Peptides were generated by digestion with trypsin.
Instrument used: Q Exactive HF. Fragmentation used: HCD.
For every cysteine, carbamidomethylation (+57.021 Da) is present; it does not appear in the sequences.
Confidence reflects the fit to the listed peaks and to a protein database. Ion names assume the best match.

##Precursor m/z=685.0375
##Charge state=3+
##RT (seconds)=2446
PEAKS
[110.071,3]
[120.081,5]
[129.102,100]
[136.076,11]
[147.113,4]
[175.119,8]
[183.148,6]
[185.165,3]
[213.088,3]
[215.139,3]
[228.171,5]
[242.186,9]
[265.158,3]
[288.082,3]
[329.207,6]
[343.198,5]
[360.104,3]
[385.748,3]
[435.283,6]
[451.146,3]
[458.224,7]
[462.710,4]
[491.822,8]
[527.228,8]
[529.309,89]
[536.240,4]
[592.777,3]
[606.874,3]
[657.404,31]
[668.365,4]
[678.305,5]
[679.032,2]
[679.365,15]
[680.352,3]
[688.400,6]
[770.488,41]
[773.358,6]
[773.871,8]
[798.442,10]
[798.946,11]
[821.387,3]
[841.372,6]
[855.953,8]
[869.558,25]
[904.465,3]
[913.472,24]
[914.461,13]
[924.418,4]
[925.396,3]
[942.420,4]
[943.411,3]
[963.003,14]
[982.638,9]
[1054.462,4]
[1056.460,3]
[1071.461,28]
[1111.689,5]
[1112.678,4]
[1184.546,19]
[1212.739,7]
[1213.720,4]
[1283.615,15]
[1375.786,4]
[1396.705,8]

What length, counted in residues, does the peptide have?
Number of residues: 18.

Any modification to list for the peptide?
Modifications to report: none.

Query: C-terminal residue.
R (arginine).

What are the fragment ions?
136.08 [Imm-Y]; 175.12 [y1]; 228.17 [b2]; 242.19 [int LK]; 265.16 [y5^2]; 288.08 [int DDG]; 329.21 [y6^2]; 343.20 [b3]; 385.75 [y7^2]; 435.28 [y8^2]; 451.15 [int DDGY]; 458.22 [b4]; 462.71 [b8-H2O^2]; 491.82 [y9^2]; 527.23 [b9-H2O^2]; 529.31 [y5]; 536.24 [b9^2]; 592.78 [b10^2]; 606.87 [y11^2]; 657.40 [y6]; 678.31 [b6]; 679.03 [parent-H2O^3]; 679.37 [parent-NH3^3]; 688.40 [y12^2]; 770.49 [y7]; 798.44 [y14^2]; 798.95 [y14^2 iso1]; 841.37 [b7]; 855.95 [y15^2]; 869.56 [y8]; 904.47 [y16-H2O^2]; 913.47 [y16^2]; 924.42 [b8-H2O]; 925.40 [b8-NH3]; 942.42 [b8]; 963.00 [y17^2]; 982.64 [y9]; 1071.46 [b9]; 1111.69 [y10]; 1184.55 [b10]; 1212.74 [y11]; 1283.62 [b11]; 1375.79 [y12]; 1396.71 [b12]

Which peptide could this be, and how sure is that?
KVDDGYYTEIVLKPSGLR (confident)

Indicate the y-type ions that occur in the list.
y1, y5, y6, y7, y8, y9, y10, y11, y12, y14, y15, y16 and y17.

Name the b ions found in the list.
b2, b3, b4, b6, b7, b8, b9, b10, b11 and b12.